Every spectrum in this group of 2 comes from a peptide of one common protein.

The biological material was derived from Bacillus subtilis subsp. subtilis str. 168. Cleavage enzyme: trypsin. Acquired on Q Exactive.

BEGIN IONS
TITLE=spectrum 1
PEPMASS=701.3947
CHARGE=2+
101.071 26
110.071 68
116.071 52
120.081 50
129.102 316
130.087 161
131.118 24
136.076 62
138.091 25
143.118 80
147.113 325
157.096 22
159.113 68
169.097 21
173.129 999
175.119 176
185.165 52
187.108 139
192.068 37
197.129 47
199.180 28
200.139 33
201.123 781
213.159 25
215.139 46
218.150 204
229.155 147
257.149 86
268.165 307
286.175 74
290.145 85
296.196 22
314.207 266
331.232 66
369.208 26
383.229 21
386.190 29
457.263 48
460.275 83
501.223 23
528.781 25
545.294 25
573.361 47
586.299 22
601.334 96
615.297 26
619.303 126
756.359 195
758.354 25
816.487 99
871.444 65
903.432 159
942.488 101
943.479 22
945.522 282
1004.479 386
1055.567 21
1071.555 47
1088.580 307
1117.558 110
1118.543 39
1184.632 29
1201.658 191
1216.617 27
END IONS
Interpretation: SLLE[+14.0157]EDKIELAK
Match confidence: 90%
Marked peaks:
mz,ion
129.102,y1-H2O
130.087,y1-NH3
147.113,y1
173.129,a2
200.139,y2-H2O
201.123,b2
218.150,y2
229.155,LE[+14.0157]-CO internal
257.149,LE[+14.0157] internal
296.196,b3-H2O
314.207,b3
331.232,y3
386.190,LE[+14.0157]E internal
457.263,b4
460.275,y4
573.361,y5
586.299,b5
601.334,y10++
816.487,y7
945.522,y8
1071.555,b9
1088.580,y9
1184.632,b10
1201.658,y10

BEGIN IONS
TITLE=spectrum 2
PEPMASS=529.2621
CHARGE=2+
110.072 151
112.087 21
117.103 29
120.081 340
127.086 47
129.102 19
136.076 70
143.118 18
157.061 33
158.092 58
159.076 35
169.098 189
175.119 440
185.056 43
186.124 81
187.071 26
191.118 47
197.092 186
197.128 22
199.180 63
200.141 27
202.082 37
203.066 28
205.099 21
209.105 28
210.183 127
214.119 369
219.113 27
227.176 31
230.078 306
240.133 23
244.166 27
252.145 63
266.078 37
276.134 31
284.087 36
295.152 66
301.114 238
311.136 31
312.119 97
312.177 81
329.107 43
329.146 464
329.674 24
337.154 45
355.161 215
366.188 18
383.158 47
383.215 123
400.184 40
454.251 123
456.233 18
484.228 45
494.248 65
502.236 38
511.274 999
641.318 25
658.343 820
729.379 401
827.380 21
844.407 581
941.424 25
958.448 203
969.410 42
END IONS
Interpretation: VNDAFGAAHR
Match confidence: 99%
Marked peaks:
mz,ion
110.072,Imm-H
112.087,Imm-R-NH3
120.081,Imm-F
158.092,y1-NH3
159.076,DA-CO internal
175.119,y1
186.124,a2
187.071,DA internal
191.118,AF-CO internal
197.092,b2-NH3
202.082,ND-CO internal
205.099,FG internal
209.105,AH internal
214.119,b2
219.113,AF internal
230.078,ND internal
276.134,AFG internal
295.152,y2-NH3
301.114,NDA internal
311.136,b3-H2O
312.119,b3-NH3
312.177,y2
329.146,b3
329.674,y6++
366.188,y3-NH3
383.158,b4-NH3
383.215,y3
400.184,b4
454.251,y4
494.248,y5-NH3
511.274,y5
641.318,y6-NH3
658.343,y6
729.379,y7
827.380,y8-NH3
844.407,y8
941.424,y9-NH3
958.448,y9

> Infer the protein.
Phosphoglycerate kinase (pgk, P40924).

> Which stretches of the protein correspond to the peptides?
VNDAFGAAHR (142-151), SLLEEDKIELAK (236-247).

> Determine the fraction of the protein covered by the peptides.
In residues: 22 of 394, or 6%.